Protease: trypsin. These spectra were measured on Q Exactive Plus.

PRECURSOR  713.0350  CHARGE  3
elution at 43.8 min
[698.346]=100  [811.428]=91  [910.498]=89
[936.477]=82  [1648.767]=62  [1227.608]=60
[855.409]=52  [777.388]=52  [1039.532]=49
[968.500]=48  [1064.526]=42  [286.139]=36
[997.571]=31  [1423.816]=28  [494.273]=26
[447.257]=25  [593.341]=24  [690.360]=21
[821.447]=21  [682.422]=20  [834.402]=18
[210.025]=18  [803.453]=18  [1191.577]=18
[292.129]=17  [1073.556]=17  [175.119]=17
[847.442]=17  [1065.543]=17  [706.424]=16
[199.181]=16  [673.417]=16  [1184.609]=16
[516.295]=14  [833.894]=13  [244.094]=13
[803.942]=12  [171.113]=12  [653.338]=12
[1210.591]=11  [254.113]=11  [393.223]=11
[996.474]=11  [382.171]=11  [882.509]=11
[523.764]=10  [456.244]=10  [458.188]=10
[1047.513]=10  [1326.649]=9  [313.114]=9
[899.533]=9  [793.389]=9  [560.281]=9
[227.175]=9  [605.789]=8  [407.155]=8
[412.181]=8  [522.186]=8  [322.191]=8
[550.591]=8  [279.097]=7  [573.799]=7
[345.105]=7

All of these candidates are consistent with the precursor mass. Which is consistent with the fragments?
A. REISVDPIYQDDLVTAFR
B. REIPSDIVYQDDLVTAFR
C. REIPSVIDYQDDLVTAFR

The answer is B. Matched b and y fragment ions: 12 for A, 15 for B and 12 for C.

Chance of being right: 0.99
Peaks accounted for: 698.35 b6, 811.43 b7, 910.50 b8, 936.48 y8, 1227.61 y10, 1064.53 y9, 494.27 y4, 593.34 y5, 821.45 y7, 803.45 y7-18, 292.13 YQ internal, 1073.56 b9, 175.12 y1, 706.42 y6, 1184.61 b10-17, 244.09 QD internal, 1210.59 y10-17, 393.22 y3, 882.51 a8, 523.76 y9-18(2+), 1047.51 y9-17, 1326.65 y11, 605.79 y10-17(2+), 407.16 YQD internal, 522.19 YQDD internal, 322.19 y2